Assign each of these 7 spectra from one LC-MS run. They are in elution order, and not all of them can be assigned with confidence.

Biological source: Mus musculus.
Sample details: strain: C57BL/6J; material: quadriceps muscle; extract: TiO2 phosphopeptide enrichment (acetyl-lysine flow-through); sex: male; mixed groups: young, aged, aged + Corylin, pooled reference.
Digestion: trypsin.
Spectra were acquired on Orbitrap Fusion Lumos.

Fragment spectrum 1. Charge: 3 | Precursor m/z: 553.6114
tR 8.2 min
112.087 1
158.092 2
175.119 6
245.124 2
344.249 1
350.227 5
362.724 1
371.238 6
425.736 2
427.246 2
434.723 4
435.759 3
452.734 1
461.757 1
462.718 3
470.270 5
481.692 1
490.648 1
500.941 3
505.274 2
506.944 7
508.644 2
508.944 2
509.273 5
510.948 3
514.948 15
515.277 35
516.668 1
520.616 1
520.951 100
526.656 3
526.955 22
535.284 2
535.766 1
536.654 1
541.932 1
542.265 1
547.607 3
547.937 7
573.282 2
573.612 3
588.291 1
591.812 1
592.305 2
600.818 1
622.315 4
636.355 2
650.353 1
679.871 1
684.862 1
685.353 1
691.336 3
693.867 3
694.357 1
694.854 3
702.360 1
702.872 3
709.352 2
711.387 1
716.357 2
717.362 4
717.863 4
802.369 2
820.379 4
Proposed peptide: [TMT6plex]-RAQRES[Phospho]SSSVSR [very strong]
Modifications: a TMT 6/10/11-plex tag on the N-terminus and phosphorylation on S6
Matched intensity: 49%
Measured neutral mass: 1657.812 Da
Assigned peaks: 175.12 (y1 +R), 535.28 (y5), 622.32 (y6 +S), 371.24 (b4 2+), 435.76 (b5 2+ +E), 158.09 (y1-NH3), 245.12 (y2-NH3), 691.34 (y7-H3PO4), 820.38 (y8-H3PO4), 588.29 (y11-H3PO4 2+), 362.72 (b4-NH3 2+), 427.25 (b5-NH3 2+), 470.27 (b6-H3PO4 2+), 600.82 (b9-H3PO4 2+), 650.35 (b10-H3PO4 2+), 693.87 (b11-H3PO4 2+), 520.95 (parent-H3PO4 3+), 547.61 (parent-H2O 3+), 547.94 (parent-NH3 3+), 112.09 (immonium R-NH3)

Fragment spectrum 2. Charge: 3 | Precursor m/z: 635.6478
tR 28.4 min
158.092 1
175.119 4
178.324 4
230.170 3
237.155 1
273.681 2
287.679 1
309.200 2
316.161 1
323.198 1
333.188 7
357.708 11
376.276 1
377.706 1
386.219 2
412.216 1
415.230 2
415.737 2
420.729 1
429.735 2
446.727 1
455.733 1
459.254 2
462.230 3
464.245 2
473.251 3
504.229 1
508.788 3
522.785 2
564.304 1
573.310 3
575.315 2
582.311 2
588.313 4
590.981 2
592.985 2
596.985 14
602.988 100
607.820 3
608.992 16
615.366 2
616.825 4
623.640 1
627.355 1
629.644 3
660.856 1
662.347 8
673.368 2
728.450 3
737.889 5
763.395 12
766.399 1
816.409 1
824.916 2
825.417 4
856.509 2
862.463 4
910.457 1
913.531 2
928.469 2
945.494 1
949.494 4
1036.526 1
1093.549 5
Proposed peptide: [TMT6plex]-SRTAS[Phospho]GSSVTSLEGTR [very strong]
Modifications: a TMT 6/10/11-plex tag on the N-terminus and phosphorylation on S5
Matched intensity: 68%
Measured neutral mass: 1903.922 Da
Assigned peaks: 175.12 (y1 +R), 333.19 (y3 +GT), 462.23 (y4 +E), 575.32 (y5 +L), 662.35 (y6 +S), 763.40 (y7 +T), 862.46 (y8 +V), 949.49 (y9 +S), 1036.53 (y10 +S), 1093.55 (y11 +G), 237.16 (b2 2+ +[TMT6plex]-SR), 287.68 (b3 2+ +T), 323.20 (b4 2+ +A), 158.09 (y1-NH3), 316.16 (y3-NH3), 357.71 (b5-H3PO4 2+), 386.22 (b6-H3PO4 2+), 429.74 (b7-H3PO4 2+), 945.49 (b8-H3PO4), 473.25 (b8-H3PO4 2+), 522.79 (b9-H3PO4 2+), 573.31 (b10-H3PO4 2+), 616.83 (b11-H3PO4 2+), 673.37 (b12-H3PO4 2+), 737.89 (b13-H3PO4 2+), 766.40 (b14-H3PO4 2+), 602.99 (parent-H3PO4 3+), 629.64 (parent-H2O 3+), 230.17 (cleaved tag)

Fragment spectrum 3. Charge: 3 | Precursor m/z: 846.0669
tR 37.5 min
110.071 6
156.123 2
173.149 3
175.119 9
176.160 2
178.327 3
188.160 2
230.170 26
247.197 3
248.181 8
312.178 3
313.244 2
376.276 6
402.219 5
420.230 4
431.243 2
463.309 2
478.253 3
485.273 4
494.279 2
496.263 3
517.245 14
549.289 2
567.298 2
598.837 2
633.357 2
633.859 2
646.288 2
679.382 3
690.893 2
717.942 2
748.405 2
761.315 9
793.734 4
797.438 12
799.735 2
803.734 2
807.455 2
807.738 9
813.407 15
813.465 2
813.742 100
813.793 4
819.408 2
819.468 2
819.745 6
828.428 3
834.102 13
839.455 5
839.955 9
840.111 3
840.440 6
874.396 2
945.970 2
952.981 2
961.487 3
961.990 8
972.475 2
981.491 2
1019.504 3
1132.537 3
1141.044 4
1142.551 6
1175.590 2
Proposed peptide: [TMT6plex]-GDDEDIS[Phospho]TEFGHK[TMT6plex]APSHR [strong]; [TMT6plex]-GDDEDIST[Phospho]EFGHK[TMT6plex]APSHR [very weak]
The peaks do not settle the modification site.
Modifications: a TMT 6/10/11-plex tag on the N-terminus, phosphorylation on S7 and a TMT 6/10/11-plex tag on K13
Matched intensity: 33%
Measured neutral mass: 2535.179 Da
Assigned peaks under the best match: 175.12 (y1 +R), 312.18 (y2 +H), 496.26 (y4 +PS), 567.30 (y5 +A), 633.36 (y9 2+), 748.41 (y11 2+ +TE), 402.22 (b2 +[TMT6plex]-GD), 517.25 (b3 +D), 646.29 (b4 +E), 761.32 (b5 +D), 874.40 (b6 +I), 478.25 (y4-H2O), 549.29 (y5-H2O), 839.46 (y13-H3PO4 2+), 961.49 (y15-H3PO4 2+), 813.41 (parent-H3PO4 3+), 110.07 (immonium H), 230.17 (cleaved tag), 633.86 (y9 2+ isotope), 839.96 (y13-H3PO4 2+ isotope)

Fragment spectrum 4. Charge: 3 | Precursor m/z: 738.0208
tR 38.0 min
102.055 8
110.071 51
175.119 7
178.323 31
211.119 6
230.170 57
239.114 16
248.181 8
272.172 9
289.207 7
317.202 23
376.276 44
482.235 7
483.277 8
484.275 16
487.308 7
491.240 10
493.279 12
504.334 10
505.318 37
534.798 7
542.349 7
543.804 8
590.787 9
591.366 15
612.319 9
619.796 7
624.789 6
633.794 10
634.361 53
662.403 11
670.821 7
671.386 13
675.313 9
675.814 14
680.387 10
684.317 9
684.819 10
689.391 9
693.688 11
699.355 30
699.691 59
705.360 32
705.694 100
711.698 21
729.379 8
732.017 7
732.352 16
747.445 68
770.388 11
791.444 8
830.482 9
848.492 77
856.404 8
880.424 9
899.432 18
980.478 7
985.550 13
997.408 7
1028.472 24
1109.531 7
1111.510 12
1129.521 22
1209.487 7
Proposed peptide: [TMT6plex]-SPS[Phospho]ESAEETHTLEEK[TMT6plex] [weak]; [TMT6plex]-SPSES[Phospho]AEETHTLEEK[TMT6plex] [very weak]
The peaks do not settle the modification site.
Measured neutral mass: 2211.041 Da
Assigned peaks under the best match: 376.28 (y1 +K[TMT6plex]), 505.32 (y2 +E), 634.36 (y3 +E), 747.45 (y4 +L), 848.49 (y5 +T), 985.55 (y6 +H), 493.28 (y6 2+), 543.80 (y7 2+ +T), 317.20 (b1 +[TMT6plex]-S), 997.41 (b7), 487.31 (y2-H2O), 830.48 (y5-H2O), 484.28 (y6-H2O 2+), 534.80 (y7-H2O 2+), 483.28 (b3-H3PO4), 612.32 (b4-H3PO4), 699.36 (b5-H3PO4), 770.39 (b6-H3PO4), 899.43 (b7-H3PO4), 1028.47 (b8-H3PO4), 1129.52 (b9-H3PO4), 1209.49 (b9-H2O), 633.79 (b10-H3PO4 2+), 684.32 (b11-H3PO4 2+), 289.21 (a1), 705.36 (parent-H3PO4 3+), 732.02 (parent-H2O 3+), 211.12 (int(TH-CO)), 239.11 (int(TH)), 102.06 (immonium E), 110.07 (immonium H), 230.17 (cleaved tag), 684.82 (b11-H3PO4 2+ isotope), 732.35 (parent-H2O 3+ isotope)

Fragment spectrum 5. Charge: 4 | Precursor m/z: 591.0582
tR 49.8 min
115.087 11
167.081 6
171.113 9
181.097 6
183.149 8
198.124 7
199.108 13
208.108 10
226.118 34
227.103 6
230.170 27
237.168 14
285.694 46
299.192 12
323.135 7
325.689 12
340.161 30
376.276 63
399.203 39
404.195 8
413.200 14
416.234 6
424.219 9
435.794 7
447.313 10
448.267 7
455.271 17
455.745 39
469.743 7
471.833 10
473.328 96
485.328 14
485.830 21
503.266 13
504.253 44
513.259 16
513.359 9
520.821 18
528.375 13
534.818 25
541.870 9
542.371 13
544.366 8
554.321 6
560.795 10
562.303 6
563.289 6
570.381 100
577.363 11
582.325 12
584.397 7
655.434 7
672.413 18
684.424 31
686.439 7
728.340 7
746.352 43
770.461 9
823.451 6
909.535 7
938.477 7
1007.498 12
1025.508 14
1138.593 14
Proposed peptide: [TMT6plex]-GESSSS[Phospho]PISLPTPQNPPK[TMT6plex] [weak]; [TMT6plex]-GESS[Phospho]SSPISLPTPQNPPK[TMT6plex] [very weak]; [TMT6plex]-GESSS[Phospho]SPISLPTPQNPPK[TMT6plex] [very weak]
The peaks do not settle the modification site.
Measured neutral mass: 2360.204 Da
Assigned peaks under the best match: 376.28 (y1 +K[TMT6plex]), 473.33 (y2 +P), 237.17 (y2 2+), 570.38 (y3 +P), 285.69 (y3 2+), 684.42 (y4 +N), 909.54 (y6 +PQ), 455.27 (y6 2+), 554.32 (y8 2+ +PT), 416.23 (b2 +[TMT6plex]-GE), 503.27 (b3 +S), 746.35 (b6-H3PO4), 340.16 (int(PQN)), 424.22 (int(PTPQ)), 230.17 (cleaved tag)

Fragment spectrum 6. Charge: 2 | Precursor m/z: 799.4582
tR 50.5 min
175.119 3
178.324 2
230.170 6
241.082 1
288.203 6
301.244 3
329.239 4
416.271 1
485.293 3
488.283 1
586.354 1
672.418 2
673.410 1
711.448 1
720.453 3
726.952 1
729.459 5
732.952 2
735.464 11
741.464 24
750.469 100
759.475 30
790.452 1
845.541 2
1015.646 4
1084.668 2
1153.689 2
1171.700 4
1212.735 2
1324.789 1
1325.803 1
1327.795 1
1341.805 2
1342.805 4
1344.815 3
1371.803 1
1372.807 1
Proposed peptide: [TMT6plex]-VSS[Phospho]AVK[TMT6plex]AELR [very strong]
Modifications: a TMT 6/10/11-plex tag on the N-terminus, phosphorylation on S3 and a TMT 6/10/11-plex tag on K6
Matched intensity: 59%
Measured neutral mass: 1596.902 Da
Assigned peaks: 175.12 (y1 +R), 288.20 (y2 +L), 488.28 (y4 +AE), 845.54 (y5 +K[TMT6plex]), 1015.65 (y7 +AV), 329.24 (b1 +[TMT6plex]-V), 416.27 (b2 +S), 1084.67 (y8-H3PO4), 1171.70 (y9-H3PO4), 586.35 (y9-H3PO4 2+), 485.29 (b3-H3PO4), 1212.74 (b8-H3PO4), 301.24 (a1), 750.47 (parent-H3PO4 2+), 790.45 (parent-H2O 2+), 230.17 (cleaved tag)

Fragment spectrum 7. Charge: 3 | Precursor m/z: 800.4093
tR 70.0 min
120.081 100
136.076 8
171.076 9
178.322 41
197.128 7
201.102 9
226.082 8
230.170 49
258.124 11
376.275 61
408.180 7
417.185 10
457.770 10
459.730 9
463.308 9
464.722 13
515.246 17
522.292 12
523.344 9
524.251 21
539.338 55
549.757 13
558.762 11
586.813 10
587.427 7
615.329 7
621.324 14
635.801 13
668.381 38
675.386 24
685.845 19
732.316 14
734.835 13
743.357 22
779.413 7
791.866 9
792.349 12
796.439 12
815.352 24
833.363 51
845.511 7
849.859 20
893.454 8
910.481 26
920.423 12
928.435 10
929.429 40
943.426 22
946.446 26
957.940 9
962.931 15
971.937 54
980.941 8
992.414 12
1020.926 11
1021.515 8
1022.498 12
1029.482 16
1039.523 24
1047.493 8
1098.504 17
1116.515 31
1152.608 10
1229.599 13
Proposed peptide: [TMT6plex]-ATSY[Phospho]TITSLIENQEYK[TMT6plex] [very strong]
Modifications: a TMT 6/10/11-plex tag on the N-terminus, phosphorylation on Y4 and a TMT 6/10/11-plex tag on K16
Matched intensity: 42%
Measured neutral mass: 2398.206 Da
Assigned peaks: 376.28 (y1 +K[TMT6plex]), 539.34 (y2 +Y), 668.38 (y3 +E), 796.44 (y4 +Q), 910.48 (y5 +N), 1039.52 (y6 +E), 1152.61 (y7 +I), 732.32 (b4), 833.36 (b5 +T), 946.45 (b6 +I), 1047.49 (b7 +T), 779.41 (y4-NH3), 893.45 (y5-NH3), 1021.52 (y6-H2O), 1022.50 (y6-NH3), 815.35 (b5-H2O), 928.44 (b6-H2O), 1029.48 (b7-H2O), 1116.52 (b8-H2O), 1229.60 (b9-H2O), 136.08 (immonium Y), 230.17 (cleaved tag)